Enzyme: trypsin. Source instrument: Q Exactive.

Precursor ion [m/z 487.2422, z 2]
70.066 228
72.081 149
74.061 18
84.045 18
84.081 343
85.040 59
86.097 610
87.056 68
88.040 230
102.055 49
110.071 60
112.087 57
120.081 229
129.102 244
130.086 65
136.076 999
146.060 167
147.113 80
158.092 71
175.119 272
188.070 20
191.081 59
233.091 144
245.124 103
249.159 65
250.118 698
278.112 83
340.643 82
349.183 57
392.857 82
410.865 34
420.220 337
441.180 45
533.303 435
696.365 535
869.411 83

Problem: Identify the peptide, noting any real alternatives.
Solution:
1) NYYLASSR [confident]

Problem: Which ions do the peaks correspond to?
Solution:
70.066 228 unknown
72.081 149 unknown
74.061 18 unknown
84.045 18 unknown
84.081 343 unknown
85.040 59 unknown
86.097 610 immonium L/I
87.056 68 a1
88.040 230 unknown
102.055 49 unknown
110.071 60 unknown
112.087 57 immonium R-NH3
120.081 229 unknown
129.102 244 unknown
130.086 65 unknown
136.076 999 immonium Y
146.060 167 unknown
147.113 80 unknown
158.092 71 y1-NH3
175.119 272 y1
188.070 20 unknown
191.081 59 unknown
233.091 144 unknown
245.124 103 y2-NH3
249.159 65 unknown
250.118 698 a2
278.112 83 b2
340.643 82 unknown
349.183 57 y3
392.857 82 unknown
410.865 34 unknown
420.220 337 y4
441.180 45 b3
533.303 435 y5
696.365 535 y6
869.411 83 unknown

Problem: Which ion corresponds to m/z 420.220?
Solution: You are looking at y4 at m/z 420.220, which corresponds to the last 4 residues (ASSR), charge 1+.

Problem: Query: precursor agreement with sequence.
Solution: The theoretical m/z is 487.2405, which gives an error of +3.4 ppm.

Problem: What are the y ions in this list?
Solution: y1, y3, y4, y5 and y6.

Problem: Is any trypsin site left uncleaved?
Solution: Zero missed sites.